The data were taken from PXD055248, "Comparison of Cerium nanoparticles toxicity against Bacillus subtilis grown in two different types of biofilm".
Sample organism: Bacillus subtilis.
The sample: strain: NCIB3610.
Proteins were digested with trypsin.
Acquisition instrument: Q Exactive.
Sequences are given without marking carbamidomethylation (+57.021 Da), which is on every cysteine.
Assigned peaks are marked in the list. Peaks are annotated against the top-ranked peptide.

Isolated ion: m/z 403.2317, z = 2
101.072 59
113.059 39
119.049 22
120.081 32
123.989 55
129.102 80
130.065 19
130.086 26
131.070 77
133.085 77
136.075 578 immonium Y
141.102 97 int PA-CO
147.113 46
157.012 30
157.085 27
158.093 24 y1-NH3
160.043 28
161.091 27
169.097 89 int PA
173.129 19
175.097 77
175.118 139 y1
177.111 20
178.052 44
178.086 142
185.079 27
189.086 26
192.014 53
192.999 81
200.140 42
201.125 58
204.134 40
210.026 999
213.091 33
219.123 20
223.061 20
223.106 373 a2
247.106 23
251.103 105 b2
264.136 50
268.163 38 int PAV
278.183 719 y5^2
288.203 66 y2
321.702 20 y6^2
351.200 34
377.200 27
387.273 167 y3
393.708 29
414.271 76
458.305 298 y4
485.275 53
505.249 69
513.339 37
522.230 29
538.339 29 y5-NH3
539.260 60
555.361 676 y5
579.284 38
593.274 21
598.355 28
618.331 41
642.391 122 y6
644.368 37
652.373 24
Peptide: YSPAVLR (prob. 0.99)
Theoretical neutral mass: 804.4494 Da | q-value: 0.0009 | Protein's organism: Bacillus subtilis | Precursor neutral mass: 804.449 Da | Order not shown by the fragments: none